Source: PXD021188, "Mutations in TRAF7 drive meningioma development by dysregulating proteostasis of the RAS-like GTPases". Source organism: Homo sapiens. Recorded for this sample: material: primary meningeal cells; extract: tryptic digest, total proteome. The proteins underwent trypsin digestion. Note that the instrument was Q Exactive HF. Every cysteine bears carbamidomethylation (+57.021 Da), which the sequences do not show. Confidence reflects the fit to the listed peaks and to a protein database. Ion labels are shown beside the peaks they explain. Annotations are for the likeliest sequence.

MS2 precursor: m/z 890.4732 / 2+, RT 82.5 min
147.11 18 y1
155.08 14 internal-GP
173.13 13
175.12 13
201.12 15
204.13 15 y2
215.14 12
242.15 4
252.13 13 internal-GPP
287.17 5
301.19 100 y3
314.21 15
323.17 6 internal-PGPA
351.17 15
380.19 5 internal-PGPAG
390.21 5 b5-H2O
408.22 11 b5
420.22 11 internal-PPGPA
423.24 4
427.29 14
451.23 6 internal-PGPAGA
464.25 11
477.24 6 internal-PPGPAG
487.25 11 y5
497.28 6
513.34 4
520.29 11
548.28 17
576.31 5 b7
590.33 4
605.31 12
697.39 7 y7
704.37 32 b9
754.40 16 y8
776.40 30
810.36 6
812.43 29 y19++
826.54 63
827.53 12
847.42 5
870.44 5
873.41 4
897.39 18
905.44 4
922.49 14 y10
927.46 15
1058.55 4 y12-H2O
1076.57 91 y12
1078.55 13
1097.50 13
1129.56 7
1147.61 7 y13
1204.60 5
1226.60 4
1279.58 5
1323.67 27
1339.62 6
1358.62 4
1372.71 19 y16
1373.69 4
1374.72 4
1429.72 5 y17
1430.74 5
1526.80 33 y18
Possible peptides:
1. VGPPGPAGAPGPAGPLGEPGK, 99%
Mods: none | Calculated monoisotopic mass: 1778.9315 Da | Precursor mass error: +0.2 ppm | Matched intensity: 52% | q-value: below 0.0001 | Source protein: Collagen alpha-2(V) chain (COL5A2, P05997) | Residues: 917-937 | Protein's organism: Homo sapiens | Stretches of unproven order: V1-G2, P6-A7, P10-G11, P12-A13, P15-L16, G17-E18